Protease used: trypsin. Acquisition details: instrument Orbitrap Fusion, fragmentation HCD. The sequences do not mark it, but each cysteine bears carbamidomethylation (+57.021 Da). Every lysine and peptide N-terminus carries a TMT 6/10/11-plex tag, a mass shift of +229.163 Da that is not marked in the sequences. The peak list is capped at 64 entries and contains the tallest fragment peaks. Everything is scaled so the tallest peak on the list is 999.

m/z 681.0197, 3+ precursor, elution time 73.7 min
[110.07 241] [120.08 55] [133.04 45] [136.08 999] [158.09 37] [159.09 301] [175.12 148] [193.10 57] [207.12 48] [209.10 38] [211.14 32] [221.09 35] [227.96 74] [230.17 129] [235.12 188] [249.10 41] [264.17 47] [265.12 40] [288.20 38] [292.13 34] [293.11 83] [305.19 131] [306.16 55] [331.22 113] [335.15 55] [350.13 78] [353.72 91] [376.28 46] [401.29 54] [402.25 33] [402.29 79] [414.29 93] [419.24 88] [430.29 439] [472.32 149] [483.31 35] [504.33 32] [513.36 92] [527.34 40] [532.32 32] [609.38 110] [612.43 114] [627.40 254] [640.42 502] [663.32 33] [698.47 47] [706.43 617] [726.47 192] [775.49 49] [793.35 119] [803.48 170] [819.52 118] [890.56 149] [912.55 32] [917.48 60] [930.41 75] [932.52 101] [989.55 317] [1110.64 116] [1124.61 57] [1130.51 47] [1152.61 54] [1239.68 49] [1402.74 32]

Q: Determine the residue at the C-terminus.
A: Arginine, i.e. R.

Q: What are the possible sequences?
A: ALVNVWAQHLSEECR (secure)

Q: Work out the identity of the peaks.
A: 110.07 (immonium H) | 133.04 (immonium C(cam)) | 158.09 (y1-NH3) | 159.09 (immonium W) | 175.12 (y1) | 230.17 (intact tag) | 335.15 (y2) | 414.29 (b2) | 513.36 (b3) | 627.40 (b4) | 698.47 (a5) | 726.47 (b5) | 793.35 (y6) | 912.55 (b6) | 930.41 (y7)

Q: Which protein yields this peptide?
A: Large ribosomal subunit protein uL3 (RpL3, O16797), residues 101 to 115; the same sequence is also encoded elsewhere (other genes: 1).

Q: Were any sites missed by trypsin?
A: No site was missed.

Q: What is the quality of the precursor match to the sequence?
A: That is an error of -2.0 ppm, since the calculated m/z is 681.0211.